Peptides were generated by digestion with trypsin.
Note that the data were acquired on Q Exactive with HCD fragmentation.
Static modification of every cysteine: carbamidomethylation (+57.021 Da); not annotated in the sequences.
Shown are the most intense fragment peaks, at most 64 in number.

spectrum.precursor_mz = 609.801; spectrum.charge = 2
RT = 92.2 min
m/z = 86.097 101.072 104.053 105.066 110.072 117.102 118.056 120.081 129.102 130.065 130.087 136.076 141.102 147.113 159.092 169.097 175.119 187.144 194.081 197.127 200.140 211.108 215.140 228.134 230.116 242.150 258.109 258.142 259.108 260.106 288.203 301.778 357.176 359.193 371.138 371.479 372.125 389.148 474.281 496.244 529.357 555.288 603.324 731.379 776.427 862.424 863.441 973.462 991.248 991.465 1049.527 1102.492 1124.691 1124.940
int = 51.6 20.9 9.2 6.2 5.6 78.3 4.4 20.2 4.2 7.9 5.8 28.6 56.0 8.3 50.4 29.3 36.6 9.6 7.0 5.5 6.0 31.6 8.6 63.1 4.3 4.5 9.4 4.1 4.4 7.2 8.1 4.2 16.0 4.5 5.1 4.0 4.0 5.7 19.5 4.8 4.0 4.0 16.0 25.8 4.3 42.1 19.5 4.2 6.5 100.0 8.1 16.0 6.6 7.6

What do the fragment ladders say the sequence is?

Given a precursor m/z of 609.801 and a charge of 2+, the neutral mass equals 1217.587 Da.

y series from the C-terminal end, starting value H2O + H+ (19.018):
y1 175.119: +156.101 = R
y2 288.203: +113.084 = L/I
y3 474.281: +186.078 = W
y4 603.324: +129.043 = E
y5 731.379: +128.055 = Q
y6 862.424: +131.045 = M
y7 991.465: +129.041 = E
Beyond the last y ion, up to the whole peptide (MH+): 227.13 = possibly A + R, or L/I + N, or Q + V

b series | from N-terminus | start H+ (1.007):
b2 228.134: +227.127 = possibly A + R, or L/I + N, or Q + V
b3 357.176: +129.042 = E

Sequence with mass gaps: {227.127}EMQEWLR. Mass does not tell L from I, so L stands for either.

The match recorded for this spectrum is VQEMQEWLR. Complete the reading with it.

227.127 = VQ (calculated 227.127)
Calculated mass 1217.586 Da; observed 1217.587 Da.

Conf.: firm, 99%
Peaks accounted for: 86.097 immonium L/I, 101.072 immonium Q, 104.053 immonium M, 159.092 immonium W, 175.119 y1, 200.140 a2, 211.108 b2-NH3, 228.134 b2, 258.109 internal QE, 260.106 internal MQ, 288.203 y2, 357.176 b3, 371.138 internal QEM-H2O, 389.148 internal QEM, 474.281 y3, 603.324 y4, 731.379 y5, 862.424 y6, 973.462 y7-H2O, 991.465 y7, 1102.492 y8-NH3